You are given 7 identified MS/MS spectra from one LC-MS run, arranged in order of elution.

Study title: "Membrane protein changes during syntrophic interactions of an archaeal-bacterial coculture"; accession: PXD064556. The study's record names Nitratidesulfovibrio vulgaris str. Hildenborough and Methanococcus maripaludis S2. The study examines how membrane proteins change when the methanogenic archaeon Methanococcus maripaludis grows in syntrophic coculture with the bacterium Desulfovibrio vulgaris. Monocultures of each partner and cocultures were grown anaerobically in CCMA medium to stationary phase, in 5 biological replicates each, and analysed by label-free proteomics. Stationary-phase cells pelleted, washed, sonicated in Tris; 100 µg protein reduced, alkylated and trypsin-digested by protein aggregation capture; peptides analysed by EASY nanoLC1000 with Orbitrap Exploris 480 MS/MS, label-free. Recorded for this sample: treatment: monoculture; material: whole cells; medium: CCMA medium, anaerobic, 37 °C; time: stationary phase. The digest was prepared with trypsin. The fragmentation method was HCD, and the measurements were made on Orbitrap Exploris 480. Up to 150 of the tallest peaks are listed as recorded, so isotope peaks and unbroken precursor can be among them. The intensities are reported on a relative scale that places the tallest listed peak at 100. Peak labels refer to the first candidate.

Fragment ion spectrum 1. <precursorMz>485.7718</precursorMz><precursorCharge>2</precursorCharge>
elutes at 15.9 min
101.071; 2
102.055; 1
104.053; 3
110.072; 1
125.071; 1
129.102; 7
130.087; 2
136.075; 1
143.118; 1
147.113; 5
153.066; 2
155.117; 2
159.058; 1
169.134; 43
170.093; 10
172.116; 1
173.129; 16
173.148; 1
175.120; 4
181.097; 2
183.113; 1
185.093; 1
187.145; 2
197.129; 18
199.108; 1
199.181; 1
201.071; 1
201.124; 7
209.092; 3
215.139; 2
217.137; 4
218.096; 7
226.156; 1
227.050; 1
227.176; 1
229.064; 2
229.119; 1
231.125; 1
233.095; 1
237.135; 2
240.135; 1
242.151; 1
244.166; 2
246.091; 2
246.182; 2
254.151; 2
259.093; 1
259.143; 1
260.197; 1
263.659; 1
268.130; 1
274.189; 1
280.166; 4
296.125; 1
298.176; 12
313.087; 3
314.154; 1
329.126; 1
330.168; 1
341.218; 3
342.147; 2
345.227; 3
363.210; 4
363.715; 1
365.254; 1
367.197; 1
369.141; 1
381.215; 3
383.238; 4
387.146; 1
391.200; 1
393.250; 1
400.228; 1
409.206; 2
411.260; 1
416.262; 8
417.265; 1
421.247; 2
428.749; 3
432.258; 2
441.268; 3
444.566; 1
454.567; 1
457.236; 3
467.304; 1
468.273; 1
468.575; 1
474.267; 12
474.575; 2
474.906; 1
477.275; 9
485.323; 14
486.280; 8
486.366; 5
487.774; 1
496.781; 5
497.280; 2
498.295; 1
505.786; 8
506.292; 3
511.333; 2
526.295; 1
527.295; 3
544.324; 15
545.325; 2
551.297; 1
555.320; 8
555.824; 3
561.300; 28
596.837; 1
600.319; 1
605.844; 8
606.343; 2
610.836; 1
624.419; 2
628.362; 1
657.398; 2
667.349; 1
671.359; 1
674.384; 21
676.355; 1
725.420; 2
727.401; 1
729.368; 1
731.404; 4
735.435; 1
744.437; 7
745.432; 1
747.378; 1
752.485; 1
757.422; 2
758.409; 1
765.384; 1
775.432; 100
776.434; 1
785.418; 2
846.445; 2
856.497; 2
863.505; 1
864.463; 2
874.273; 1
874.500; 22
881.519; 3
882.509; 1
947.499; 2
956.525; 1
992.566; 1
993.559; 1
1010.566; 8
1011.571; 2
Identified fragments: 175.120 [y1 +R]; 274.189 [y2 +V]; 345.227 [y3 +A]; 416.262 [y4 +A]; 544.324 [y5 +Q]; 657.398 [y6 +I]; 744.437 [y7 +S]; 421.247 [y8^2+ +P]; 527.295 [y5-NH3]; 727.401 [y7-NH3]; 209.092 [b2-H2O]; 296.125 [b3-H2O]; 409.206 [b4-H2O]; 102.055 [a1]; 199.108 [a2]; 101.071 [imm(Q)]; 417.265 [y4 iso1]; 545.325 [y5 iso1]
Match: EPSIQAAVR
Reliability: 90%
Probably mixed in: NMTVEEQLKHVK (3+), giving 147.113 [y1]; 246.091 [b2]; 246.182 [y2]; 383.238 [y3]; 511.333 [y4]; 624.419 [y5]; 881.519 [y7]; 1010.566 [y8]

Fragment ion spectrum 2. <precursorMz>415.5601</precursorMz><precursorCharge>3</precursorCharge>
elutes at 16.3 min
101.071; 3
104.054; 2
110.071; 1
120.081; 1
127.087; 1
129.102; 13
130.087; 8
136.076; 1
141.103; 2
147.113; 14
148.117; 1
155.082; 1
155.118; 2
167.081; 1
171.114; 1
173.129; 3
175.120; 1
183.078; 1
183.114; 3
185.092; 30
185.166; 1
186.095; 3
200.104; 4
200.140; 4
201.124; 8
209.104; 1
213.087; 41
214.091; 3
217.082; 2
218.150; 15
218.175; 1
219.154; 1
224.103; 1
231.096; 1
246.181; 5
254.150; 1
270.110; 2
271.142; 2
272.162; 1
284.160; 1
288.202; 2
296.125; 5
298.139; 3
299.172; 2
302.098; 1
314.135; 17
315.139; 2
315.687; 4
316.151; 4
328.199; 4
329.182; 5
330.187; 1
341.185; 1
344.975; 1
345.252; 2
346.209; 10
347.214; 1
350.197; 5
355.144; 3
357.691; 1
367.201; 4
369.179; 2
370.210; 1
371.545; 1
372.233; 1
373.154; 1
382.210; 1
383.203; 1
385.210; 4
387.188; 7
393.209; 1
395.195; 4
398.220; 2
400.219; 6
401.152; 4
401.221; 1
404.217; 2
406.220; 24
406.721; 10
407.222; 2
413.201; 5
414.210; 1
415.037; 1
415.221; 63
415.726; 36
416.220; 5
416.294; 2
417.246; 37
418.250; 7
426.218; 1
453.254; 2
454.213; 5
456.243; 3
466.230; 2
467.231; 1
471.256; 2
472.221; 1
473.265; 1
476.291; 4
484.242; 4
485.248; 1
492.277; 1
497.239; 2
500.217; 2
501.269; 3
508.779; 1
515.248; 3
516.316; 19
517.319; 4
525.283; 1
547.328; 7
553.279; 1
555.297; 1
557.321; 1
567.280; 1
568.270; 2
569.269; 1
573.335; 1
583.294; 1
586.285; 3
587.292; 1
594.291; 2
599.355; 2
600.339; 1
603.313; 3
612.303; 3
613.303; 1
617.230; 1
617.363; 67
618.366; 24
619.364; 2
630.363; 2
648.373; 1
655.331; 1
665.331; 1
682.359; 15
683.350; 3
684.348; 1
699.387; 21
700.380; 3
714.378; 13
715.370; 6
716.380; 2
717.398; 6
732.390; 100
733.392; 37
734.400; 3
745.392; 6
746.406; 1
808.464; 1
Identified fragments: 147.113 [y1 +K]; 218.150 [y2 +A]; 404.217 [y4 +GE]; 567.280 [y5 +Y]; 808.464 [y7 +KL]; 473.265 [y8^2+ +H]; 508.779 [y9^2+ +A]; 129.102 [y1-H2O]; 130.087 [y1-NH3]; 200.140 [y2-H2O]; 329.182 [y3-H2O]; 387.188 [y4-NH3]; 201.124 [a2]; 272.162 [a3]; 110.071 [imm(H)]; 136.076 [imm(Y)]; 148.117 [y1 iso1]; 219.154 [y2 iso1]; 330.187 [y3-H2O iso1]
Match: DIAHKLYGEAK
Reliability: 90%

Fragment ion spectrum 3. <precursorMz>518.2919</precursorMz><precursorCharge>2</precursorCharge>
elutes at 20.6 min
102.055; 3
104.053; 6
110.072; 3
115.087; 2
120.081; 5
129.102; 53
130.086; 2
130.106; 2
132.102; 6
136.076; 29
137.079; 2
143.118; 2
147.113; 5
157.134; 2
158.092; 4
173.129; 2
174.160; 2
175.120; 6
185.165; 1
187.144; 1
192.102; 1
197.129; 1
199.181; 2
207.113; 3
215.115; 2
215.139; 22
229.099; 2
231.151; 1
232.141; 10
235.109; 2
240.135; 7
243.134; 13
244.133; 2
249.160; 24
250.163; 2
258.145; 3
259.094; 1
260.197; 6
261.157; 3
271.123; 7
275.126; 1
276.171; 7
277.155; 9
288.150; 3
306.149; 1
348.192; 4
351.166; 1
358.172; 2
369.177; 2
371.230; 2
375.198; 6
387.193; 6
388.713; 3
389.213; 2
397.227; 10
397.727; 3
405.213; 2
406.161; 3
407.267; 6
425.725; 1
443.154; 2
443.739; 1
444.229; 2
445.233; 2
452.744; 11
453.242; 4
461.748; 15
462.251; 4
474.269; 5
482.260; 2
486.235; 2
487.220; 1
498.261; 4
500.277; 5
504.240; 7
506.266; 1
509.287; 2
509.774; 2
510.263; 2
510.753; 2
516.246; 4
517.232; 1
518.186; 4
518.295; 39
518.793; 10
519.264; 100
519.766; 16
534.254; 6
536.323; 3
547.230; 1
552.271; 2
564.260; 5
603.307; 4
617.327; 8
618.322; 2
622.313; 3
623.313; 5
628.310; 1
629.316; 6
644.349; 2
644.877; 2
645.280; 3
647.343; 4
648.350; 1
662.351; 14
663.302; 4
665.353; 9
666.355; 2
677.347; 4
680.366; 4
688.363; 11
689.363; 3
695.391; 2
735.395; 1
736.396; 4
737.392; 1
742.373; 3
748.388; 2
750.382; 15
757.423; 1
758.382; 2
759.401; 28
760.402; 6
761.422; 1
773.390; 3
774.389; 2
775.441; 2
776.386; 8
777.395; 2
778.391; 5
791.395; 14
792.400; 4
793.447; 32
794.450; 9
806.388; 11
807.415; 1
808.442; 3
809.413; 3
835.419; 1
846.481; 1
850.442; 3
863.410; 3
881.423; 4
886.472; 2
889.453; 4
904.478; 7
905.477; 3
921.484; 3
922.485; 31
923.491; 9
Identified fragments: 132.102 [y1 +I]; 260.197 [y2 +K]; 407.267 [y3 +F]; 665.353 [y5 +EE]; 793.447 [y6 +K]; 397.227 [y6^2+]; 922.485 [y7 +E]; 461.748 [y7^2+]; 243.134 [b2 +IE]; 371.230 [b3 +K]; 500.277 [b4 +E]; 629.316 [b5 +E]; 776.386 [b6 +F]; 904.478 [b7 +K]; 452.744 [b7^2+]; 647.343 [y5-H2O]; 775.441 [y6-H2O]; 388.713 [y6-NH3^2+]; 482.260 [b4-H2O]; 886.472 [b7-H2O]; 443.739 [b7-H2O^2+]; 444.229 [b7-NH3^2+]; 215.139 [a2]; 748.388 [a6]; 509.287 [prec-H2O^2+]; 509.774 [prec-NH3^2+]; 518.295 [prec^2+]; 405.213 [EFK internal]; 406.161 [EEF internal]; 534.254 [KEEF internal]; 102.055 [imm(E)]; 120.081 [imm(F)]; 389.213 [y6-NH3^2+ iso1]; 397.727 [y6^2+ iso1]; 453.242 [b7^2+ iso1]; 462.251 [y7^2+ iso1]; 518.793 [prec^2+ iso1]; 648.350 [y5-H2O iso1]; 666.355 [y5 iso1]; 777.395 [b6 iso1]; 794.450 [y6 iso1]; 905.477 [b7 iso1]; 923.491 [y7 iso1]
Match: IEKEEFKI
Reliability: 99%
Probably mixed in: MRFELEGR (2+), giving 175.120 [y1]; 232.141 [y2]; 288.150 [b2]; 474.269 [y4]; 564.260 [b4]; 603.307 [y5]; 677.347 [b5]; 750.382 [y6]; 806.388 [b6]; 863.410 [b7]

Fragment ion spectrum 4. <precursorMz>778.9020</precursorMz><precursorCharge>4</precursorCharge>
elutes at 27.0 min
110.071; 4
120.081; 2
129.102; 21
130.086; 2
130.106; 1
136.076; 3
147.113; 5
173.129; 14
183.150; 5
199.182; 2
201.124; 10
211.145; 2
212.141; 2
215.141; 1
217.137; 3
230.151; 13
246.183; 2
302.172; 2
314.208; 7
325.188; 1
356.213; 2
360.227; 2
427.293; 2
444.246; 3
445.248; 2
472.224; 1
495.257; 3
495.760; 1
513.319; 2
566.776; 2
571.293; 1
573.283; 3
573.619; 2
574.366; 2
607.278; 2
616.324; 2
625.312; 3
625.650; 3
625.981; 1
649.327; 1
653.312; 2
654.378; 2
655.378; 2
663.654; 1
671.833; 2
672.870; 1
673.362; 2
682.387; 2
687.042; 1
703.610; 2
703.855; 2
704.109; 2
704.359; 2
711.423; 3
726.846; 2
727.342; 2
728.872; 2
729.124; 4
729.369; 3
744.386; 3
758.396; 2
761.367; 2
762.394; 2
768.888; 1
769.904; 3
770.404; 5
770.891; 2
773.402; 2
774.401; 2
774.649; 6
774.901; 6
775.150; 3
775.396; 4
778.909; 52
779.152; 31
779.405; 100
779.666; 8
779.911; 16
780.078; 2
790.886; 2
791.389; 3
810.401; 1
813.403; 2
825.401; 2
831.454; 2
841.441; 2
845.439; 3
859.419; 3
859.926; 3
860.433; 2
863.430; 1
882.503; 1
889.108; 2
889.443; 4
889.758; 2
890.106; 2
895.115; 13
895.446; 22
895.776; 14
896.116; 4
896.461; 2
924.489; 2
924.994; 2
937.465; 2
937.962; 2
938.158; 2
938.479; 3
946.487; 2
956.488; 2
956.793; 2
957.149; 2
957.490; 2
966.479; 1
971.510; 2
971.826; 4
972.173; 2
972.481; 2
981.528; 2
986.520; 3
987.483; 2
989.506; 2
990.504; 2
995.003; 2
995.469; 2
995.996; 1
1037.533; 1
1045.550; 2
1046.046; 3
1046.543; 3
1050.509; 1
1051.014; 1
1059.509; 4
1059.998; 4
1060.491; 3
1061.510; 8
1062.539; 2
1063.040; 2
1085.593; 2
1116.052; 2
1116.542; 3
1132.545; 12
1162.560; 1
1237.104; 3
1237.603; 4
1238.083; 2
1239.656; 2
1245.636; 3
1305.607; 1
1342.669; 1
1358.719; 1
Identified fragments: 147.113 [y1 +K]; 246.183 [y2 +V]; 360.227 [y3 +N]; 574.366 [y5 +TI]; 711.423 [y6 +H]; 356.213 [y6^2+]; 989.506 [y8 +YD]; 495.257 [y8^2+]; 1305.607 [y12]; 653.312 [y12^2+]; 726.846 [y13^2+ +F]; 790.886 [y14^2+ +K]; 859.419 [y15^2+ +H]; 573.283 [y15^3+]; 937.465 [y17^2+ +GV]; 625.312 [y17^3+]; 663.654 [y18^3+ +D]; 1059.509 [y19^2+ +E]; 1116.052 [y20^2+ +L]; 1237.104 [y22^2+ +NQ]; 895.115 [y24^3+ +PI]; 703.610 [y25^4+ +K]; 728.872 [y26^4+ +T]; 201.124 [b2 +SI]; 302.172 [b3 +T]; 882.503 [b8]; 1239.656 [b11 +LED]; 1062.539 [b20^2+]; 956.488 [b26^3+]; 129.102 [y1-H2O]; 130.086 [y1-NH3]; 971.510 [y8-H2O]; 972.481 [y8-NH3]; 1050.509 [y19-H2O^2+]; 758.396 [b14-NH3^2+]; 924.489 [b17-NH3^2+]; 173.129 [a2]; 774.401 [prec-H2O^4+]; 774.649 [prec-NH3^4+]; 325.188 [PIN internal]; 110.071 [imm(H)]; 120.081 [imm(F)]; 136.076 [imm(Y)]; 130.106 [y1-H2O iso1]; 495.760 [y8^2+ iso1]; 573.619 [y15^3+ iso1]; 625.650 [y17^3+ iso1]; 625.981 [y17^3+ iso2]; 703.855 [y25^4+ iso1]; 704.109 [y25^4+ iso2]; 704.359 [y25^4+ iso3]; 727.342 [y13^2+ iso1]; 729.124 [y26^4+ iso1]; 729.369 [y26^4+ iso2]; 774.901 [prec-NH3^4+ iso1]; 775.150 [prec-NH3^4+ iso2]; 775.396 [prec-NH3^4+ iso3]; 791.389 [y14^2+ iso1]; 859.926 [y15^2+ iso1]; 860.433 [y15^2+ iso2]; 895.446 [y24^3+ iso1]; 895.776 [y24^3+ iso2]; 896.116 [y24^3+ iso3]; 924.994 [b17-NH3^2+ iso1]; 937.962 [y17^2+ iso1]; 990.504 [y8 iso1]; 1051.014 [y19-H2O^2+ iso1]; 1063.040 [b20^2+ iso1]; 1237.603 [y22^2+ iso1]
Match: SITKPINQLEDGVHKFGSGDYDHTINVK
Reliability: 99%

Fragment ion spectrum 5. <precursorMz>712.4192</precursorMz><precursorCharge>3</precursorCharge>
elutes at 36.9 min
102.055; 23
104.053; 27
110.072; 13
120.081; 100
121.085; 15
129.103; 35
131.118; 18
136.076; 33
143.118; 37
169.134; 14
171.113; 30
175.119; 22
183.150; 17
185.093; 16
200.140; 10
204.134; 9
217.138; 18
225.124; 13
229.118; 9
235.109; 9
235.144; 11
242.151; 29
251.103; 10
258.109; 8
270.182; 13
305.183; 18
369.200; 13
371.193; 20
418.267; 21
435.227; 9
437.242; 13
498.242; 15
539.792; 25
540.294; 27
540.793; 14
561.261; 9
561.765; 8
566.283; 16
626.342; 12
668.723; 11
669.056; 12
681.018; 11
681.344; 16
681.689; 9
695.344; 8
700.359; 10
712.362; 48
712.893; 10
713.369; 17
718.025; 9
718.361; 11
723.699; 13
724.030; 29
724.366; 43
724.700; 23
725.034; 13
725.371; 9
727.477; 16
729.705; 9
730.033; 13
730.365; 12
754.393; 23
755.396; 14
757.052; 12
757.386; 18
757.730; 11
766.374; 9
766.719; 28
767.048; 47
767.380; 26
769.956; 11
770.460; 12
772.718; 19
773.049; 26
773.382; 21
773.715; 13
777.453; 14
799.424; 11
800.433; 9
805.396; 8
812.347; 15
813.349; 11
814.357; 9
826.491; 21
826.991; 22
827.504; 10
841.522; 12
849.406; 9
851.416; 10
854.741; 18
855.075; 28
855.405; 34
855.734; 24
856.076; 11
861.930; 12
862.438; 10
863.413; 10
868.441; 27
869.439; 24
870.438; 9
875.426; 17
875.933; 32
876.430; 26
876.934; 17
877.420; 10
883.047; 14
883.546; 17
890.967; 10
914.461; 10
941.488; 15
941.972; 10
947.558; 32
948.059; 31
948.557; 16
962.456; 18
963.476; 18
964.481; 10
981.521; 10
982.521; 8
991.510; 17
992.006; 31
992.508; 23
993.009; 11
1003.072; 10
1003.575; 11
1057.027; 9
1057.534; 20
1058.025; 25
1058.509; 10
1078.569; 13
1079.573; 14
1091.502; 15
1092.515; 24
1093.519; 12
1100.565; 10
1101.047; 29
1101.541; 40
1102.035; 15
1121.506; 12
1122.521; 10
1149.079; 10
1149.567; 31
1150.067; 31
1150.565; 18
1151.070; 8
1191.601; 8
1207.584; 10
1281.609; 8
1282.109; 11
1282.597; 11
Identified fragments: 204.134 [y2 +GK]; 305.183 [y3 +T]; 418.267 [y4 +I]; 727.477 [y7 +PLV]; 841.522 [y8 +N]; 769.956 [y14^2+]; 826.491 [y15^2+ +L]; 883.047 [y16^2+ +I]; 947.558 [y17^2+ +E]; 242.151 [b2 +IQ]; 371.193 [b3 +E]; 129.103 [y1-H2O]; 1003.072 [y18-NH3^2+]; 225.124 [b2-NH3]; 102.055 [imm(E)]; 770.460 [y14^2+ iso1]; 826.991 [y15^2+ iso1]; 883.546 [y16^2+ iso1]; 948.059 [y17^2+ iso1]; 948.557 [y17^2+ iso2]; 1003.575 [y18-NH3^2+ iso1]
Match: IQEILDNLNLKNPLVITGK
Reliability: 90%

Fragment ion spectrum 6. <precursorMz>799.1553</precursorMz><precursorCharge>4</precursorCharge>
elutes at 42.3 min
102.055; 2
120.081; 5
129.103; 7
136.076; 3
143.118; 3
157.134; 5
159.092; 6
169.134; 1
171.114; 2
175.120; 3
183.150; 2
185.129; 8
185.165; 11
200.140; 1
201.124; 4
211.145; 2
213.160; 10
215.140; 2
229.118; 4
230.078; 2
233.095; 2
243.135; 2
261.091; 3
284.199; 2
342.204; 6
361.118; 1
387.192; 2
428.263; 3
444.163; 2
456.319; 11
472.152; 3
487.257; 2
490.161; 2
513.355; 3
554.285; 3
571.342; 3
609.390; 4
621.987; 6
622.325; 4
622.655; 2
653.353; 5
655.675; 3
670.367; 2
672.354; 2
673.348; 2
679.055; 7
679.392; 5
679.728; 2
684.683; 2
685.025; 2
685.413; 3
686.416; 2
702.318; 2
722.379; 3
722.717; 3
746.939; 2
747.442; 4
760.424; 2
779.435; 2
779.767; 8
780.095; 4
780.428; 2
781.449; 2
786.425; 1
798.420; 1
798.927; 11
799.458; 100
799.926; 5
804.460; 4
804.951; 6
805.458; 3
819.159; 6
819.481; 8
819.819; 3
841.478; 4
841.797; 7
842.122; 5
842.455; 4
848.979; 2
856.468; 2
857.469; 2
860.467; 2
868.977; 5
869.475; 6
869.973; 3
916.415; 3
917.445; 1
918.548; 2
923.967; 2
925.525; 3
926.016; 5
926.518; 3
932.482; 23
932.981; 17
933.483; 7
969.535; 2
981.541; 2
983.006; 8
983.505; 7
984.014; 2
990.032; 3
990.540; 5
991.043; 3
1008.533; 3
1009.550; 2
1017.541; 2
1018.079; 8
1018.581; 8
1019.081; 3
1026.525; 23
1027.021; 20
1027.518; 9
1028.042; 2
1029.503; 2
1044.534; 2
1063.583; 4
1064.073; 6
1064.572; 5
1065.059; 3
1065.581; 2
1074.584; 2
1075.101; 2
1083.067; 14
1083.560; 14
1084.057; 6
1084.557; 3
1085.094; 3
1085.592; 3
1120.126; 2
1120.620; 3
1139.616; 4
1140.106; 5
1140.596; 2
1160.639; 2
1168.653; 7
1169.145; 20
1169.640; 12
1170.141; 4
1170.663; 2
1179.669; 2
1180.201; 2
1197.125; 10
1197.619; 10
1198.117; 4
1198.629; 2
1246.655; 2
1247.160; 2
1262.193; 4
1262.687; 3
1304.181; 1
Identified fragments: 175.120 [y1 +R]; 609.390 [y5]; 932.482 [y16^2+]; 621.987 [y16^3+]; 983.006 [y17^2+ +T]; 655.675 [y17^3+]; 1026.525 [y18^2+ +S]; 684.683 [y18^3+]; 1083.067 [y19^2+ +L]; 722.379 [y19^3+]; 1139.616 [y20^2+ +I]; 1197.125 [y21^2+ +D]; 1246.655 [y22^2+ +V]; 1304.181 [y23^2+ +D]; 213.160 [b2 +VL]; 342.204 [b3 +E]; 702.318 [b6 +MND]; 916.415 [b8 +VD]; 1029.503 [b9 +I]; 819.481 [y7-H2O]; 990.540 [y9-H2O]; 923.967 [y16-NH3^2+]; 185.165 [a2]; 361.118 [MND internal]; 490.161 [EMND internal]; 102.055 [imm(E)]; 622.325 [y16^3+ iso1]; 622.655 [y16^3+ iso2]; 722.717 [y19^3+ iso1]; 932.981 [y16^2+ iso1]; 933.483 [y16^2+ iso2]; 983.505 [y17^2+ iso1]; 984.014 [y17^2+ iso2]; 1027.021 [y18^2+ iso1]; 1027.518 [y18^2+ iso2]; 1083.560 [y19^2+ iso1]; 1084.057 [y19^2+ iso2]; 1084.557 [y19^2+ iso3]; 1197.619 [y21^2+ iso1]; 1198.117 [y21^2+ iso2]; 1198.629 [y21^2+ iso3]; 1247.160 [y22^2+ iso1]
Match: VLEMNDVDILSTPELNRMDNGLDHILAR
Reliability: 90%

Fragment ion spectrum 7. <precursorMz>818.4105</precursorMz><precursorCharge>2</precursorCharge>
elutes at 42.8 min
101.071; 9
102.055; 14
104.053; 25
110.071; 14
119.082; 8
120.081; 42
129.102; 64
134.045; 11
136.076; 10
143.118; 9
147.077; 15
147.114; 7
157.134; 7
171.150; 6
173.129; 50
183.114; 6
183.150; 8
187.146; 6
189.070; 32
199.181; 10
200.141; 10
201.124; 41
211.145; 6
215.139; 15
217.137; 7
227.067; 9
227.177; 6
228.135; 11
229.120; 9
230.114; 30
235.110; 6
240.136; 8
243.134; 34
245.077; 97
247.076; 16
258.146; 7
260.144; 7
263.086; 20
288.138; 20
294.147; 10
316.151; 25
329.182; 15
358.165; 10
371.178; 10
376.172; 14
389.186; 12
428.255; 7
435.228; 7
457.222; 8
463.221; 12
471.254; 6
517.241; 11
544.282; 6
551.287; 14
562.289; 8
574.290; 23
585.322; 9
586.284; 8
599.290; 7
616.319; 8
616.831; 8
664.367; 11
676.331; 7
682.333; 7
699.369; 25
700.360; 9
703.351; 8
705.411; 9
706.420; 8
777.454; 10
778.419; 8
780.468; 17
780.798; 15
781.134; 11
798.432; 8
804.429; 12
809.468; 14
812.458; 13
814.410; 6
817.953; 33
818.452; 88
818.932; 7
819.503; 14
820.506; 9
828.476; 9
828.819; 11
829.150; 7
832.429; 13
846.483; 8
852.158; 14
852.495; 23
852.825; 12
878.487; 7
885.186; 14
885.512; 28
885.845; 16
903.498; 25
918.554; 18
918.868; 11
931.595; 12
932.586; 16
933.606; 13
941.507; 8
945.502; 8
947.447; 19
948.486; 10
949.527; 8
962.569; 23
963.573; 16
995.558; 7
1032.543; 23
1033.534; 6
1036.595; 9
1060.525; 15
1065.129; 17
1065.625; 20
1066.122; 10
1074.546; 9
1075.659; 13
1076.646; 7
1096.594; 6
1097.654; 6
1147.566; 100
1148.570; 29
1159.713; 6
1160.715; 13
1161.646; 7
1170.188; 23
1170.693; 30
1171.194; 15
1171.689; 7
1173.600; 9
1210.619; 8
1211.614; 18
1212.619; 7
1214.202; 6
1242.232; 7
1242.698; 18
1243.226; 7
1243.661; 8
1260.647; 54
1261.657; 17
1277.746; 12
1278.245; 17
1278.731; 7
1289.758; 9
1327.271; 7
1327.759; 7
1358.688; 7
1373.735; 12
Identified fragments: 134.045 [y1 +D]; 263.086 [y2 +E]; 376.172 [y3 +I]; 1074.546 [y9]; 1173.600 [y10 +V]; 201.124 [b2 +SI]; 316.151 [b3 +D]; 463.221 [b4 +F]; 562.289 [b5 +V]; 676.331 [b6 +N]; 804.429 [b7 +K]; 903.498 [b8 +V]; 1032.543 [b9 +E]; 1147.566 [b10 +D]; 574.290 [b10^2+]; 1260.647 [b11 +I]; 1373.735 [b12 +I]; 245.077 [y2-H2O]; 358.165 [y3-H2O]; 183.114 [b2-H2O]; 544.282 [b5-H2O]; 173.129 [a2]; 435.228 [a4]; 471.254 [NKVE internal]; 102.055 [imm(E)]; 120.081 [imm(F)]; 1148.570 [b10 iso1]; 1261.657 [b11 iso1]
Match: SIDFVNKVEDIIED
Reliability: 99%